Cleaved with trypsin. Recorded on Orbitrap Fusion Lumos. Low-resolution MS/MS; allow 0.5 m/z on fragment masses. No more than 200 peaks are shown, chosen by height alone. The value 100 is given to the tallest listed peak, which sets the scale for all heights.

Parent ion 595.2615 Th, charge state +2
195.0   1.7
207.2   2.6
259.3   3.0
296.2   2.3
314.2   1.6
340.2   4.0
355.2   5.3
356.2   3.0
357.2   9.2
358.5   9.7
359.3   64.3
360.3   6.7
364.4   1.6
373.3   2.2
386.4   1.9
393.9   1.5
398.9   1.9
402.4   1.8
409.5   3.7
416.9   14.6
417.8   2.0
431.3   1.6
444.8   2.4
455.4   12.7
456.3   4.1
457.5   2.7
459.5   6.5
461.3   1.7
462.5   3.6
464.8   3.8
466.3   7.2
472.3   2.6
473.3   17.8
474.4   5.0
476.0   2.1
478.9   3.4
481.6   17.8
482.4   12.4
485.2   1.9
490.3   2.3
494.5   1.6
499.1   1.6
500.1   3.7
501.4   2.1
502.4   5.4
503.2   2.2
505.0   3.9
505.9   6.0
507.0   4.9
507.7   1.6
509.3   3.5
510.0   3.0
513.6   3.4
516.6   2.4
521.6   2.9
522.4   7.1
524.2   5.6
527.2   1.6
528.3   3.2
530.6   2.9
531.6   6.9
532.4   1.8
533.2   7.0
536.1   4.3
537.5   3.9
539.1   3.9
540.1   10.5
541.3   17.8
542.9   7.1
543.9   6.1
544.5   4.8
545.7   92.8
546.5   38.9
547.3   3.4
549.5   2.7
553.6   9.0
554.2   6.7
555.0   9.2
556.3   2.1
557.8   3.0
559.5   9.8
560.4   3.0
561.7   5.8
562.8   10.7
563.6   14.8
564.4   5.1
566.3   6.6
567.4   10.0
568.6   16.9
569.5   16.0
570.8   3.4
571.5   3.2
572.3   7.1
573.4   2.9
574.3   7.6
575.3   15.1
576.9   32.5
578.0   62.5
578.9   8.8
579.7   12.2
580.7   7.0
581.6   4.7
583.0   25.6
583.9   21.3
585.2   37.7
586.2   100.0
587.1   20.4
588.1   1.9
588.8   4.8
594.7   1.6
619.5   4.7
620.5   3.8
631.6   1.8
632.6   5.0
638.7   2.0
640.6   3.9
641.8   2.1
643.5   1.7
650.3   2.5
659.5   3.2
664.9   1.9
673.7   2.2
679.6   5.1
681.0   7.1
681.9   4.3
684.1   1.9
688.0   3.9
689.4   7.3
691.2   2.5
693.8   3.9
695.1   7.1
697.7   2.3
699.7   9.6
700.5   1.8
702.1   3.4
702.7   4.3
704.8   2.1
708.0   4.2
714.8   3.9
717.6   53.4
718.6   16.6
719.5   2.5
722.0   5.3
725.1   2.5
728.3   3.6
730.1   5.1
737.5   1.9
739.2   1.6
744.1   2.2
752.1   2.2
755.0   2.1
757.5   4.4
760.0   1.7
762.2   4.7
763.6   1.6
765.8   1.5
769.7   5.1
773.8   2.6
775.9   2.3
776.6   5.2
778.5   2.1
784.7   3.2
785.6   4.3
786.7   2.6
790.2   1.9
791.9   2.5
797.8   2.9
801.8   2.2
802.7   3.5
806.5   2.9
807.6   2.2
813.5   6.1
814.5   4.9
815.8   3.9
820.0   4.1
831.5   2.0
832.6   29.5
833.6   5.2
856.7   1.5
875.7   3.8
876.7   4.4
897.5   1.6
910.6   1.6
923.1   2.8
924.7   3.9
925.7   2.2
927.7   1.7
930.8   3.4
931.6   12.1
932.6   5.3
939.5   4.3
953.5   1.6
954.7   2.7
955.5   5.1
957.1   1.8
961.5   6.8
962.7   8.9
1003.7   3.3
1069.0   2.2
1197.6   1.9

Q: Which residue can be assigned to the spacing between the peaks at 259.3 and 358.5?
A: The gap comes to 99.2. The residue that fits is valine (V), residue mass 99.1.

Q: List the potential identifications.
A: EEVDPM(ox)NPSR 99%

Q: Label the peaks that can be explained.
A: 359.3 = y3, 717.6 = y6, 832.6 = y7, 416.9 = y7(2+), 931.6 = y8, 259.3 = b2, 358.5 = b3, 831.5 = b7, 455.4 = b4-18 or y4-18, 473.3 = b4 or y4, 586.2 = prec-18(2+), 360.3 = y3 iso1, 718.6 = y6 iso1, 833.6 = y7 iso1, 932.6 = y8 iso1